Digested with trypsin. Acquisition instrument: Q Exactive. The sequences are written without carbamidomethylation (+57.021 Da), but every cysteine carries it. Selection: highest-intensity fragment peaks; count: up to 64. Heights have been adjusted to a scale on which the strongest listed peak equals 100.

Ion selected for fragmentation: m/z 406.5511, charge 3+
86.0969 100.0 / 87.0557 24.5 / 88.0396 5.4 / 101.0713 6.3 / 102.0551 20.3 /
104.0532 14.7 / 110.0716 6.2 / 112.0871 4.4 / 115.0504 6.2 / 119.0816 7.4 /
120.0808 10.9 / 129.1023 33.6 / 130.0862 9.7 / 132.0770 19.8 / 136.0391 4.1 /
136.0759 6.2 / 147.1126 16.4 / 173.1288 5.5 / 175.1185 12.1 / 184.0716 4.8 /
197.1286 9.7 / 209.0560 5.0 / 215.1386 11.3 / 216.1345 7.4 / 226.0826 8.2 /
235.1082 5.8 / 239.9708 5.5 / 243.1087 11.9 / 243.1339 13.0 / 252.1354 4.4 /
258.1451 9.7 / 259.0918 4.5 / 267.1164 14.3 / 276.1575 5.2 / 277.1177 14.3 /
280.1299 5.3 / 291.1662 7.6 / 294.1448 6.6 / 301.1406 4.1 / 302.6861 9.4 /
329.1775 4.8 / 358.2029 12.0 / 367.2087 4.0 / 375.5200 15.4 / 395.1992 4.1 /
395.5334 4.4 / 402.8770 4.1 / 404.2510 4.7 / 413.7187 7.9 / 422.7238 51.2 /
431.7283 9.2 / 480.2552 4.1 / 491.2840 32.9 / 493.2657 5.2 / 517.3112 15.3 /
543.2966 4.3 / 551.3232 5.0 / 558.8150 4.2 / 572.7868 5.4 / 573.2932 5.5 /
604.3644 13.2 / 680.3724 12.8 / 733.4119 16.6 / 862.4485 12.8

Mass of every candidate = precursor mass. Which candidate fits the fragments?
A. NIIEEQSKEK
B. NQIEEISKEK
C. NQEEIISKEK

B, NQIEEISKEK. The counts of b and y ions that match are 4 for A, 11 for B and 7 for C.

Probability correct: 0.99
Peaks accounted for: 86.0969 = immonium L/I; 422.7238 = y7-H2O(2+); 129.1023 = y1-H2O; 491.2840 = y4; 87.0557 = a1; 102.0551 = immonium E; 733.4119 = y6; 147.1126 = y1; 604.3644 = y5; 243.1339 = int. IE; 862.4485 = y7; 358.2029 = y6-H2O(2+); 243.1087 = b2; 215.1386 = int. IE-CO; 258.1451 = y2-H2O; 130.0862 = y1-NH3; 302.6861 = y5(2+); 431.7283 = y7(2+); 226.0826 = b2-NH3; 216.1345 = int. SK; 101.0713 = immonium Q; 276.1575 = y2; 404.2510 = y3; 259.0918 = int. EE; 543.2966 = y9-H2O(2+); 367.2087 = y6(2+)